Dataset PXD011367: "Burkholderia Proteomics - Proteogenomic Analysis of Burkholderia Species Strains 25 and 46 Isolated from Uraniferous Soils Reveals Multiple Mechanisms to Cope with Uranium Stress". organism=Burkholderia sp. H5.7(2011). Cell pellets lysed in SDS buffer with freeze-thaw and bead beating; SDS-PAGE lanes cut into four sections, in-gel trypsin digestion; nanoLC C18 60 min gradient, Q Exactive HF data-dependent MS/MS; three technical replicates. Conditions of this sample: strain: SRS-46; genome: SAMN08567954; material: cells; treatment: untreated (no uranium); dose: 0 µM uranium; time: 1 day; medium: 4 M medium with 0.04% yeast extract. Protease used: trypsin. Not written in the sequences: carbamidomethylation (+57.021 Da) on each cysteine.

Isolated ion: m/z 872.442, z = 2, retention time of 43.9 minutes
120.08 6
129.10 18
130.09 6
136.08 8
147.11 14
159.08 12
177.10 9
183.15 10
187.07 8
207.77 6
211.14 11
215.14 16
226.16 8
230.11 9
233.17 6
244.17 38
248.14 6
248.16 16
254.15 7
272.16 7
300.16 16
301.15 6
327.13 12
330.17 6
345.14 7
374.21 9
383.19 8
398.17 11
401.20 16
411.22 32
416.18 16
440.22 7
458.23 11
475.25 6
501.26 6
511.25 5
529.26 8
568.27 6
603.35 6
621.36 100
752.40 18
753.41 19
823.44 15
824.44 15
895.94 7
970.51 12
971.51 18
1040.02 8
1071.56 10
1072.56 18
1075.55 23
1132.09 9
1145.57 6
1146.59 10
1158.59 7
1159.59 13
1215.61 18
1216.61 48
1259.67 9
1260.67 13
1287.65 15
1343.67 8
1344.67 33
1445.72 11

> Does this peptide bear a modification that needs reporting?
Negative.

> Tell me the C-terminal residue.
The residue is lysine (K).

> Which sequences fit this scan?
ADITGAGSTFAMPIYTK (prob. 99%)

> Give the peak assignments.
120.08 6 imm(F)
129.10 18 y_1-H2O
130.09 6 y_1-NH3
136.08 8 imm(Y)
147.11 14 y_1
159.08 12 a_2
177.10 9 none
183.15 10 int PI-CO
187.07 8 b_2
207.77 6 none
211.14 11 int PI
215.14 16 int IT
226.16 8 none
230.11 9 int TGA
233.17 6 none
244.17 38 none
248.14 6 none
248.16 16 y_2
254.15 7 none
272.16 7 a_3
300.16 16 b_3
301.15 6 none
327.13 12 none
330.17 6 int DIT
345.14 7 none
374.21 9 int PIY
383.19 8 b_4-H2O
398.17 11 none
401.20 16 b_4
411.22 32 y_3
416.18 16 none
440.22 7 b_5-H2O
458.23 11 b_5
475.25 6 int PIYT
501.26 6 none
511.25 5 b_6-H2O
529.26 8 b_6
568.27 6 none
603.35 6 y_5-H2O
621.36 100 y_5
752.40 18 y_6
753.41 19 none
823.44 15 y_7
824.44 15 y_7 13C
895.94 7 none
970.51 12 y_8
971.51 18 none
1040.02 8 none
1071.56 10 y_9
1072.56 18 none
1075.55 23 none
1132.09 9 none
1145.57 6 none
1146.59 10 none
1158.59 7 y_10
1159.59 13 none
1215.61 18 y_11
1216.61 48 none
1259.67 9 none
1260.67 13 none
1287.65 15 none
1343.67 8 y_13
1344.67 33 none
1445.72 11 none

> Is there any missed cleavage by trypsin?
The peptide contains none.

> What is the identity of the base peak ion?
Assignment for m/z 621.36: y_5, i.e. the last 5 residues (PIYTK), charge 1+.

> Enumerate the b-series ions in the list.
b2, b3, b4, b5 and b6.

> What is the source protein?
Phosphate-binding protein PstS (DPR02_13250, A0AAQ0FEQ7, Burkholderia cepacia), residues 23 to 39 (other genes whose proteins hold it: 9).